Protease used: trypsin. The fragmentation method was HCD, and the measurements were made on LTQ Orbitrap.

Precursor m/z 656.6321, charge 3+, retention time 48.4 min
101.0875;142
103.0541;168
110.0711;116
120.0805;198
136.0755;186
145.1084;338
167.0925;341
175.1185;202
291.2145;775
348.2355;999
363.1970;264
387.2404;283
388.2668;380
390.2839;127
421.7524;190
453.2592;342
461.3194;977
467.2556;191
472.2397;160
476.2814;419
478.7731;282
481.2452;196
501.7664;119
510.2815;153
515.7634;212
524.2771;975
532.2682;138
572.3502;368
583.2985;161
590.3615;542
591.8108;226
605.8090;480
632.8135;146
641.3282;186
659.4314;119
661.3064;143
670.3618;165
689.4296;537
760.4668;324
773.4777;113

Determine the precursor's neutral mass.
1966.874 Da; that is (m/z − 1.00728) times 3.

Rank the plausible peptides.
  [iTRAQ4plex]-LC[Carbamidomethyl]NEC[Carbamidomethyl]ADGSFH[Carbamidomethyl]LSTR, probability 90%

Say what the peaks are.
110.0711 = imm. H, 120.0805 = imm. F, 145.1084 = whole tag, 175.1185 = y1, 363.1970 = y3, 472.2397 = y8-H2O++, 476.2814 = y4, 481.2452 = y8++, 532.2682 = b3, 661.3064 = b4, 670.3618 = y5

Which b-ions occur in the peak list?
b3 and b4.

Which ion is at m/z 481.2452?
The ion y8++ accounts for m/z 481.2452: the last 8 residues (GSFHLSTR), charge 2+.

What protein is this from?
Basement membrane-specific heparan sulfate proteoglycan core protein (HSPG2, P98160), residues 902 to 916.